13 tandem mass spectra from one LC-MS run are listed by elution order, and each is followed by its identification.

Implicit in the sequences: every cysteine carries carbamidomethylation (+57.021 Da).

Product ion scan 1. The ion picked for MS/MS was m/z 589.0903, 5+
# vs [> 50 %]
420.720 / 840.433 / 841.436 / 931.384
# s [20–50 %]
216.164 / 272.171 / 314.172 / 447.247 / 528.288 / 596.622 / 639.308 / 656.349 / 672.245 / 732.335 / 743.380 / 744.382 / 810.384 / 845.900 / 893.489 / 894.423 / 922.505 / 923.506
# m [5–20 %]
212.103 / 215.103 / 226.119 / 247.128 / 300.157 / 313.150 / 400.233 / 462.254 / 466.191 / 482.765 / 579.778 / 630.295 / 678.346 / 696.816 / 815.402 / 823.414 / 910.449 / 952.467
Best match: LAEVAAAGGPNTTPAGVADSHTHHTQHHR as its M+1 isotope
Assignment confidence: 90%
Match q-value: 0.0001
Protein's organism: Echinococcus multilocularis
Measured neutral mass: 2940.415 Da (M+1 peak)
Annotated peaks: 212.10 [int. GGP], 226.12 [int. PAG], 300.16 [int. AEV], 313.15 [int. PNT], 314.17 [b3], 596.62 [y16+++], 630.30 [y17+++], 639.31 [y10++], 678.35 [y5], 696.82 [y11++], 732.34 [y12++], 810.38 [y14++], 815.40 [y6], 845.90 [y15++], 894.42 [y16++], 952.47 [y7]

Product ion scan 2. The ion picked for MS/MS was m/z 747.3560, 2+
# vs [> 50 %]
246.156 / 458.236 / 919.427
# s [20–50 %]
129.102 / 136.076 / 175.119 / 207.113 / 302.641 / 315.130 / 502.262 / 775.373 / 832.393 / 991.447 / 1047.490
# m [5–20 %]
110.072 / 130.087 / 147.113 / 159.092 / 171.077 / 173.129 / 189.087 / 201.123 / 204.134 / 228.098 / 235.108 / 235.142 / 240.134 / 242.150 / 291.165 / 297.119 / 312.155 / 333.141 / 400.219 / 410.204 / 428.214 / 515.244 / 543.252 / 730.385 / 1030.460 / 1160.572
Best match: STGSIQSGPGYPDAR as its M+1 isotope
Assignment confidence: 99%
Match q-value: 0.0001
Protein's organism: Echinococcus multilocularis
Measured neutral mass: 1492.697 Da (M+1 peak)
Annotated peaks: 136.08 [immonium Y], 171.08 [b2-H2O], 173.13 [int. SI-CO], 175.12 [y1], 189.09 [b2], 201.12 [int. SI], 228.10 [b3-H2O], 242.15 [int. IQ], 246.16 [y2], 315.13 [b4-H2O], 333.14 [b4], 428.21 [b5-H2O], 458.24 [y4], 515.24 [y10-H2O++], 775.37 [y7], 832.39 [y8], 919.43 [y9], 1030.46 [y10-NH3], 1047.49 [y10], 1160.57 [y11]

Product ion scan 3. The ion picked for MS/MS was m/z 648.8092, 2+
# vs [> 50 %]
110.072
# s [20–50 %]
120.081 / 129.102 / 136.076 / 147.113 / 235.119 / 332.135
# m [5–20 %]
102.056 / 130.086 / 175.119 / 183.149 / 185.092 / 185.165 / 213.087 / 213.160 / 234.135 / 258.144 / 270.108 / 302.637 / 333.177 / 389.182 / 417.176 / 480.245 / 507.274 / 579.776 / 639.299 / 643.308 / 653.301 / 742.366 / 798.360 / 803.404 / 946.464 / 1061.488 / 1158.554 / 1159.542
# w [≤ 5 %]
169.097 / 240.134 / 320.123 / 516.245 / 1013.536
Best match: HPDGFVYFGEK as its M+1 isotope
Assignment confidence: 99%
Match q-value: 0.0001
Protein's organism: Echinococcus multilocularis
Measured neutral mass: 1295.604 Da (M+1 peak)
Annotated peaks: 102.06 [immonium E], 110.07 [immonium H], 120.08 [immonium F], 129.10 [y1-H2O], 130.09 [y1-NH3], 136.08 [immonium Y], 147.11 [y1], 185.09 [int. PD-CO], 213.09 [int. PD], 235.12 [b2], 258.14 [y2-H2O], 270.11 [int. PDG], 320.12 [int. DGF], 332.14 [b3-H2O], 333.18 [y3], 417.18 [int. PDGF], 480.25 [y4], 516.25 [int. PDGFV], 579.78 [y10++], 639.30 [precursor-H2O++], 643.31 [y5], 653.30 [b6], 798.36 [b7-H2O], 946.46 [y8], 1061.49 [y9], 1158.55 [y10]

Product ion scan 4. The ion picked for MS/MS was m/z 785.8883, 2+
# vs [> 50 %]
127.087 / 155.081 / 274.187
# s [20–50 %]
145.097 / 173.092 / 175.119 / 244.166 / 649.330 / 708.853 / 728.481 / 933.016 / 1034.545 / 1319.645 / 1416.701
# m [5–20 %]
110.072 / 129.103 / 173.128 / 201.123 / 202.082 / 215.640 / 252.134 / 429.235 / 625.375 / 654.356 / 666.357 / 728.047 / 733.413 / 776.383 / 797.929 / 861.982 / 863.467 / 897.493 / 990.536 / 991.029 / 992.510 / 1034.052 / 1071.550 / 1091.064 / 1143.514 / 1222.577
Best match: GPPPTEETLPYDVR
Assignment confidence: 99%
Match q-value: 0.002
Protein's organism: Echinococcus multilocularis
Measured neutral mass: 1569.762 Da
Annotated peaks: 127.09 [a2], 155.08 [b2], 175.12 [y1], 252.13 [b3], 274.19 [y2], 649.33 [y5], 708.85 [y12++], 863.47 [y7], 992.51 [y8], 1319.65 [y11], 1416.70 [y12]

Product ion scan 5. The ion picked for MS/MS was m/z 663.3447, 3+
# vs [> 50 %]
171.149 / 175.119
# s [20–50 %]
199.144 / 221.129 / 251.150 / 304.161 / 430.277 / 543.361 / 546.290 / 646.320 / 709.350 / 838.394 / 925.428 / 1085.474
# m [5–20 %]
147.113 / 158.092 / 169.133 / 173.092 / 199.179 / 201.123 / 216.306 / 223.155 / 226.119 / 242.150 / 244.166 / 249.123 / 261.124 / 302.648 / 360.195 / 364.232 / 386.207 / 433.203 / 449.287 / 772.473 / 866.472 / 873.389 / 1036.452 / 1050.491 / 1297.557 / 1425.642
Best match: GPGLCHGVAGSGYTQLAALR as its M+3 isotope
Assignment confidence: 90%
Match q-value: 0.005
Protein's organism: Echinococcus multilocularis
Measured neutral mass: 1987.012 Da (M+3 peak)
Annotated peaks: 158.09 [y1-NH3], 175.12 [y1], 430.28 [y4], 543.36 [y5], 772.47 [y7]

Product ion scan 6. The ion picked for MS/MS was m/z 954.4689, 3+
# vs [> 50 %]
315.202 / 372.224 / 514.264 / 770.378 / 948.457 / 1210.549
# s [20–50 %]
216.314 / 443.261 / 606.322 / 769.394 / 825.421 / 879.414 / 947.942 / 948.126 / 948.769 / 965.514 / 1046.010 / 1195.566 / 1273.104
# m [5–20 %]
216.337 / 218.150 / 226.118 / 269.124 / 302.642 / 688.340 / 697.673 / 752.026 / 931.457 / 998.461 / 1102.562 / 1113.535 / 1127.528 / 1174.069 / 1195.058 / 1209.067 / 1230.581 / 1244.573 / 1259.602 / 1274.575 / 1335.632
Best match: ERLDAGQPMPDYLRDHPVYYAGPAK as its M+2 isotope
Assignment confidence: 99%
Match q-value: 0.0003
Protein's organism: Echinococcus multilocularis
Measured neutral mass: 2860.385 Da (M+2 peak)
Annotated peaks: 218.15 [y2], 226.12 [int. QP], 269.12 [b2-NH3], 315.20 [y3], 372.22 [y4], 443.26 [y5], 514.26 [b4], 606.32 [y6], 769.39 [y7], 770.38 [b7], 825.42 [y14++], 879.41 [b15++], 931.46 [y16++], 947.94 [b16++], 948.13 [precursor-NH3+++], 948.46 [precursor-NH3+++ iso1], 965.51 [y9], 998.46 [b9], 1046.01 [b18++], 1102.56 [y10], 1127.53 [b19++], 1209.07 [b20++], 1210.55 [b11], 1244.57 [b21++], 1273.10 [b22++]

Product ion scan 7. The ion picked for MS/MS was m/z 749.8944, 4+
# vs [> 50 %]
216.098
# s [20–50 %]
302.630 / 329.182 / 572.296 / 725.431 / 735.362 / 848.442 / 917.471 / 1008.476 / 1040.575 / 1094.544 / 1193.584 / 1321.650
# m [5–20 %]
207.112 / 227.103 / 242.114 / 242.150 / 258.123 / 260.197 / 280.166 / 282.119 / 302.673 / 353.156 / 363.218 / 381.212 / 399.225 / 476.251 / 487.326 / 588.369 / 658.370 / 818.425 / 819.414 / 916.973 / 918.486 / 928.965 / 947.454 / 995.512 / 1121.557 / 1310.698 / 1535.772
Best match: RVNMAYLCIIGSHAVNGVSEVHTNILK as its M+1 isotope
Assignment confidence: 90%
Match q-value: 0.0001
Protein's organism: Echinococcus multilocularis
Measured neutral mass: 2995.548 Da (M+1 peak)
Annotated peaks: 260.20 [y2], 282.12 [int. GSH], 329.18 [int. TNI], 353.16 [int. HTN], 363.22 [y6++], 487.33 [y4], 572.30 [b5], 588.37 [y5], 725.43 [y6], 735.36 [b6], 848.44 [b7], 928.97 [b17++], 1008.48 [b8], 1040.58 [y9], 1121.56 [b9], 1310.70 [y12]

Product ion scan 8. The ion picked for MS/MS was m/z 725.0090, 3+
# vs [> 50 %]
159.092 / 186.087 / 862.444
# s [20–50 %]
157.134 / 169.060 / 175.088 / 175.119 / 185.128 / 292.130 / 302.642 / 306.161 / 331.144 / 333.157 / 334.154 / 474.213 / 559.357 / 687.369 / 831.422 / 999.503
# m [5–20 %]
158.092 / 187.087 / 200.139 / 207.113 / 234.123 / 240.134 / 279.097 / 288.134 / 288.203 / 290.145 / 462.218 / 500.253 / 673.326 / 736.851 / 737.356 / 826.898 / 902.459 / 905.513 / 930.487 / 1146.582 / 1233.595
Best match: ANFWYQQSFHGMDLSALR as its M+2 isotope
Assignment confidence: 99%
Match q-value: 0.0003
Protein's organism: Echinococcus multilocularis
Measured neutral mass: 2172.005 Da (M+2 peak)
Annotated peaks: 157.13 [int. AL-CO], 158.09 [a2], 159.09 [immonium W], 169.06 [b2-NH3], 175.12 [y1], 185.13 [int. AL], 186.09 [b2], 288.20 [y2], 292.13 [int. YQ], 306.16 [int. FW-CO], 333.16 [b3], 334.15 [int. FW], 500.25 [y9++], 559.36 [y5], 736.85 [y13-NH3++], 737.36 [y13-NH3++ iso1], 826.90 [y14++], 862.44 [y8], 999.50 [y9], 1146.58 [y10], 1233.60 [y11]

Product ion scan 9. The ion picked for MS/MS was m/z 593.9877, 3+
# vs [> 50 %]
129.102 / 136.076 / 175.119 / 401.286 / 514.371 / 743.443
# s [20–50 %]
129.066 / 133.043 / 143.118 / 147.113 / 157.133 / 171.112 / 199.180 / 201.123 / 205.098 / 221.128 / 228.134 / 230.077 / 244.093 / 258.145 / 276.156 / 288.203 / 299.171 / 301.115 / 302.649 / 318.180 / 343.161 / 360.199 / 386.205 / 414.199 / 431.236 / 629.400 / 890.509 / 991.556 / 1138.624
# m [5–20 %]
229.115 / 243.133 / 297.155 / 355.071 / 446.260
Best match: AGDGIQVFTFNDILIR as its M+1 isotope
Assignment confidence: 99%
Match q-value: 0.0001
Protein's organism: Echinococcus multilocularis
Measured neutral mass: 1778.941 Da (M+1 peak)
Annotated peaks: 129.07 [b2], 143.12 [int. GI-CO], 171.11 [int. GI], 175.12 [y1], 228.13 [int. QV], 230.08 [int. ND], 244.09 [b3], 288.20 [y2], 299.17 [int. GIQ], 301.12 [b4], 343.16 [int. NDI], 386.21 [a5], 401.29 [y3], 414.20 [b5], 514.37 [y4], 629.40 [y5], 743.44 [y6], 890.51 [y7], 991.56 [y8], 1138.62 [y9]

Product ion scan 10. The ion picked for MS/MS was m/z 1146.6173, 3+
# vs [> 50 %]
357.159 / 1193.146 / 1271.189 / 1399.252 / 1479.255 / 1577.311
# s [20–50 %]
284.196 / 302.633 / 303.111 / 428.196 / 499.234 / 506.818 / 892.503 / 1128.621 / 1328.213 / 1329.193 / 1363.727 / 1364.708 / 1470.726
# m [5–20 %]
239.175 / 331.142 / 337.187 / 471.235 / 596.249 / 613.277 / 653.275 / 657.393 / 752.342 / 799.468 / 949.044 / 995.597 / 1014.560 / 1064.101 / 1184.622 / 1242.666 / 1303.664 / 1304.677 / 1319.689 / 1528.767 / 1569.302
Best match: AIVPVCAANGVEEVMIGENGILSTPAVSTIIRR as its M+1 isotope
Assignment confidence: 99%
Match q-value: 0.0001
Protein's organism: Echinococcus multilocularis
Measured neutral mass: 3436.830 Da (M+1 peak)
Annotated peaks: 284.20 [b3], 303.11 [int. CAA], 331.14 [int. VCA], 357.16 [int. PVC], 428.20 [int. PVCA], 499.23 [int. PVCAA], 506.82 [y9++], 613.28 [int. PVCAAN], 657.39 [y12++], 799.47 [y15++], 892.50 [y17++], 949.04 [y18++], 995.60 [y9-NH3], 1014.56 [y19++], 1064.10 [y20++], 1128.62 [y21++], 1184.62 [y22-NH3++], 1193.15 [y22++], 1242.67 [y23++], 1271.19 [y24++], 1319.69 [y25-NH3++], 1328.21 [y25++], 1363.73 [y26++], 1399.25 [y27++], 1470.73 [y28-NH3++], 1479.26 [y28++], 1528.77 [y29++], 1577.31 [y30++]

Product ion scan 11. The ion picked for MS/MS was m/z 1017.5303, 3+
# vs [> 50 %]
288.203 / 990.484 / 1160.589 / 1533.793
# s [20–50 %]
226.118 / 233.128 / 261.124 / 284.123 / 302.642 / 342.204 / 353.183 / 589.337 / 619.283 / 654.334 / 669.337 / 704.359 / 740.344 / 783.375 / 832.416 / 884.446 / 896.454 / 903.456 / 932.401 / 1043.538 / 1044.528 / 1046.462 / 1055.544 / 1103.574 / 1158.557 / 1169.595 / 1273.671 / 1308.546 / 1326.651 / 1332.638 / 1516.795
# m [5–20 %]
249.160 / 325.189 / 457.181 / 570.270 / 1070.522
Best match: KVADNLGADWVYLAPYLGLSAQDVSDIR as its M+1 isotope
Assignment confidence: 99%
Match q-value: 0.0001
Protein's organism: Echinococcus multilocularis
Measured neutral mass: 3049.569 Da (M+1 peak)
Annotated peaks: 233.13 [int. PY-CO], 261.12 [int. PY], 288.20 [y2], 589.34 [y5], 704.36 [y6], 832.42 [y7], 884.45 [b9], 903.46 [y8], 990.48 [y9], 1070.52 [b10], 1103.57 [y10], 1160.59 [y11], 1169.60 [b11], 1273.67 [y12], 1332.64 [b12], 1516.80 [b14], 1533.79 [y14]

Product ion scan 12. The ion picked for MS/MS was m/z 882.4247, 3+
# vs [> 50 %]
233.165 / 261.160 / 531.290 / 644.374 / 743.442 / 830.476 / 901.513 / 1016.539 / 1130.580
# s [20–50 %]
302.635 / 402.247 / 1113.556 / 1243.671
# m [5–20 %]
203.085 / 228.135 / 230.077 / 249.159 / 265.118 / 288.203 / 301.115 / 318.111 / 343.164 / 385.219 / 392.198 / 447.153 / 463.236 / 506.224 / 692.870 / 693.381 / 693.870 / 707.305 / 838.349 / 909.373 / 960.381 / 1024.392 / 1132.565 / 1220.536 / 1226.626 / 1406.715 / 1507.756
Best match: FIMAEDMADLTYLNDASVLENLR as its M+1 isotope
Assignment confidence: 99%
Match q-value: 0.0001
Protein's organism: Echinococcus multilocularis
Measured neutral mass: 2644.252 Da (M+1 peak)
Annotated peaks: 203.09 [int. MA], 228.14 [int. LN], 230.08 [int. ND], 233.17 [a2], 261.16 [b2], 265.12 [int. TY], 288.20 [y2], 301.12 [int. NDA], 318.11 [int. DMA], 385.22 [y3-NH3], 392.20 [b3], 402.25 [y3], 447.15 [int. MAED], 463.24 [b4], 506.22 [int. YLND], 531.29 [y4], 644.37 [y5], 707.31 [b6], 743.44 [y6], 830.48 [y7], 838.35 [b7], 901.51 [y8], 909.37 [b8], 1016.54 [y9], 1113.56 [y10-NH3], 1130.58 [y10], 1220.54 [b11-H2O], 1226.63 [y11-NH3], 1243.67 [y11], 1406.72 [y12], 1507.76 [y13]

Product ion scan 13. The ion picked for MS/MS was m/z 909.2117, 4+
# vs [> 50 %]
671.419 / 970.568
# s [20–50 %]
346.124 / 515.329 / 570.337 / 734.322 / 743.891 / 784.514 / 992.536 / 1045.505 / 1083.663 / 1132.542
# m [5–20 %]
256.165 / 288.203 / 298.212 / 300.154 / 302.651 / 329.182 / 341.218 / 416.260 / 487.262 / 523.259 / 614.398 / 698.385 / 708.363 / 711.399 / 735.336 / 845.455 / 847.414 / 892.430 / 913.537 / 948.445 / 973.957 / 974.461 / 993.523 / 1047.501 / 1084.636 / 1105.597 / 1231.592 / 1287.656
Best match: SEEMQLSQLILHTDSAYMCIAQLGELGVVQIR as its M+1 isotope
Assignment confidence: 90%
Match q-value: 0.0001
Protein's organism: Echinococcus multilocularis
Measured neutral mass: 3632.818 Da (M+1 peak)
Annotated peaks: 256.17 [int. GVV], 288.20 [y2], 300.15 [int. LGE], 329.18 [int. QLS], 341.22 [int. VQI], 346.12 [b3], 416.26 [y3], 515.33 [y4], 614.40 [y5], 671.42 [y6], 892.43 [b16++], 970.57 [y9], 973.96 [b17++], 974.46 [b17++ iso1]

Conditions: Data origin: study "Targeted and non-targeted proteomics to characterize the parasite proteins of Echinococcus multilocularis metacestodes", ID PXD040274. The sample material stems from Echinococcus multilocularis. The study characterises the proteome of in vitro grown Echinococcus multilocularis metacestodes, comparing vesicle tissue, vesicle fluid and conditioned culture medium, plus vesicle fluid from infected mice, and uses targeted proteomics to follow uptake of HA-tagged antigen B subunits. Experimental condition: material: metacestode vesicle tissue; method: nanoLC C18, Q Exactive, data-dependent label-free. Digestion: trypsin. MS2 fragmentation method: HCD.